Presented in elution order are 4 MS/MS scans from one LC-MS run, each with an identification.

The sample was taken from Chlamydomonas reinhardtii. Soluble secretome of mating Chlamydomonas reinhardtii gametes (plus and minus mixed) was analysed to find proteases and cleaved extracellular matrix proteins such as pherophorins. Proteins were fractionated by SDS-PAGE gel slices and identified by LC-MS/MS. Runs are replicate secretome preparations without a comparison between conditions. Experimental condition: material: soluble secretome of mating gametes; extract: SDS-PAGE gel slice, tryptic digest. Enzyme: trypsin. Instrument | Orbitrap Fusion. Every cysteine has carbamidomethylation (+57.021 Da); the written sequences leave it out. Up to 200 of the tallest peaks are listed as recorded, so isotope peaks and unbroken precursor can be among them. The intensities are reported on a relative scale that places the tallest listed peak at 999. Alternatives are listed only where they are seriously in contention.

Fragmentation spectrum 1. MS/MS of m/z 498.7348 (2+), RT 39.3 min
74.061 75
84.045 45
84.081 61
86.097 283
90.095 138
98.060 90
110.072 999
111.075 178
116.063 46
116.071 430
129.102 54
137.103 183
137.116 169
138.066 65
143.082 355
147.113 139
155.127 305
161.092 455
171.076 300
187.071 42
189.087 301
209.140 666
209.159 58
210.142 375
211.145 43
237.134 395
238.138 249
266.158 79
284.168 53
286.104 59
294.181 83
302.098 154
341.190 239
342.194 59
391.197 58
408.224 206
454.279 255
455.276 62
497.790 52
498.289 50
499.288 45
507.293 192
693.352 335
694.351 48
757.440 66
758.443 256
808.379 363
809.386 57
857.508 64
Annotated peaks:
y1 +K: 147.113
y2 +F: 294.181
y3 +N: 408.224
y4 +V: 507.293
y6 +GE: 693.352
y7 +D: 808.379
b2 +ST: 189.087
y1-H2O: 129.102
y3-NH3: 391.197
b2-H2O: 171.076
b3-H2O: 286.104
a2: 161.092
int. DGE: 302.098
imm(T): 74.061
imm(E-H2O): 84.045
imm(K-NH3): 84.081
y6 isotope: 694.351
y7 isotope: 809.386
Best match: STDGEVNFK [0.99]
Elemental formula: C42H65N11O17
Mass error: -0.9 ppm
From protein: Ubiquitin-like domain-containing protein (CHLRE_16g662550v5, A0A2K3CTM7)

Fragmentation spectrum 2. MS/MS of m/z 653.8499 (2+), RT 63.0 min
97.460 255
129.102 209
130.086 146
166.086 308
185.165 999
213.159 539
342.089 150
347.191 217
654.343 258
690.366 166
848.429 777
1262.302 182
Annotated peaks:
y3 +AEK: 347.191
y6 +TLE: 690.366
y8 +SA: 848.429
b2 +LV: 213.159
y1-H2O: 129.102
y1-NH3: 130.086
a2: 185.165
Best match: LVVM[Oxidation]SATLEAEK [0.90]
Elemental formula: C56H99N13O20S
Mass error: +0.2 ppm
From protein: RNA helicase (CHLRE_03g182950v5, A0A2K3DXU4)

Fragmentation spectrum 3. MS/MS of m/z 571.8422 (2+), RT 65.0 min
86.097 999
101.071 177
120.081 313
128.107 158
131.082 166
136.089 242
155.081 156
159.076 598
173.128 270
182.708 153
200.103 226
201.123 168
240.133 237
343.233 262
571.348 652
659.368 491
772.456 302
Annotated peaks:
y3 +PVK: 343.233
y6 +TQS: 659.368
y7 +I: 772.456
b2 +VT: 201.123
b3-H2O: 240.133
a2: 173.128
int. TG-CO: 131.082
int. TG: 159.076
imm(L/I): 86.097
imm(Q): 101.071
Best match: VTGLITQSPVK [0.90]
Elemental formula: C51H91N13O16
Mass error: -0.7 ppm
From protein: Fibrocystin-L (CHLRE_07g340450v5, A0A2K3DKH4)

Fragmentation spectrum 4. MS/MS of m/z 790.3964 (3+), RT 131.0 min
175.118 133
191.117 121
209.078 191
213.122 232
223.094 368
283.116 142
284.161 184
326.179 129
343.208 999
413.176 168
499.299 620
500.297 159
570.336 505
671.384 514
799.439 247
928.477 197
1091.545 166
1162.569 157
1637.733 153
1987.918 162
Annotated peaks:
y1 +R: 175.118
y3 +PA: 343.208
y5 +GV: 499.299
y6 +A: 570.336
y7 +T: 671.384
y8 +Q: 799.439
y9 +E: 928.477
y10 +Y: 1091.545
y11 +A: 1162.569
y3-NH3: 326.179
a2: 191.117
Best match: AFDEAGLLGLGYAYEQTAGVPAR [0.90]
Elemental formula: C107H161N27O34
Mass error: -1.1 ppm
From protein: Glutamyl-tRNA(Gln) amidotransferase subunit A, chloroplastic/mitochondrial (GATA, A8IIN4)